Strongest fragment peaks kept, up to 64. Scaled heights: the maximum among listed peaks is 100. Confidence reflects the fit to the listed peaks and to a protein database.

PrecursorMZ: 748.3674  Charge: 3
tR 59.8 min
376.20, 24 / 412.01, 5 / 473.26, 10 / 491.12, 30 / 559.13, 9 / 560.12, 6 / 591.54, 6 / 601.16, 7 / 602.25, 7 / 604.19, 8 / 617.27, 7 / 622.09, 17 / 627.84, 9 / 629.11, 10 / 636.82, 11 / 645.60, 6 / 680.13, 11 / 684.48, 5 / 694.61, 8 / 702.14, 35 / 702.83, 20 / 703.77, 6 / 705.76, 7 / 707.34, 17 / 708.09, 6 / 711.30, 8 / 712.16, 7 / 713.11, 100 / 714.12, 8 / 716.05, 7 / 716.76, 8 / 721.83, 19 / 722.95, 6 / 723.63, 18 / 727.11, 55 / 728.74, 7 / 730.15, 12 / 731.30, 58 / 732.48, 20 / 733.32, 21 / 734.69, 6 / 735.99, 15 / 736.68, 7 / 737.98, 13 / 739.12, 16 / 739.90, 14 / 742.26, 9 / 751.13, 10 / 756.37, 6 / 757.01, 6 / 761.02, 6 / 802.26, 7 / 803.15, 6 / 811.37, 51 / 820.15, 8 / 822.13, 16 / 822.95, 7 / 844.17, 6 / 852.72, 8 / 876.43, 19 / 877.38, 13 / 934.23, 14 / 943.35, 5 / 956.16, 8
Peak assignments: 376.20 -> y1 | 491.12 -> y2 | 602.25 -> b9 2+ | 604.19 -> y3-H2O | 622.09 -> y3 | 629.11 -> b4 | 636.82 -> b10-H2O 2+ | 680.13 -> y10 2+ | 702.14 -> b11-H2O 2+ | 711.30 -> b11 2+ | 742.26 -> parent-H2O 3+ | 751.13 -> y4 | 811.37 -> b13 2+ | 822.13 -> y5 | 822.95 -> y5 iso1 | 934.23 -> b15 2+ or y15-H2O 2+ | 943.35 -> y15 2+
Sequences that fit:
1. [TMT6plex]-QSLAQQAC[Carbamidomethyl]SSMAEMDK[TMT6plex] - 99%
Modified residues: a TMT 6/10/11-plex tag on the N-terminus, carbamidomethylation on C8 and a TMT 6/10/11-plex tag on K16; Formula: C85[13C]8H157N23[15N]2O32S3; Error: +0.3 ppm; Explained intensity: 30%; From protein: E3 ubiquitin-protein ligase LRSAM1 (Lrsam1, Q80ZI6); Species: Mus musculus

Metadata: The sample derives from Mus musculus. The sample was digested using trypsin. Peptide fragmentation: CID. Low-resolution MS/MS; allow 0.5 m/z on fragment masses.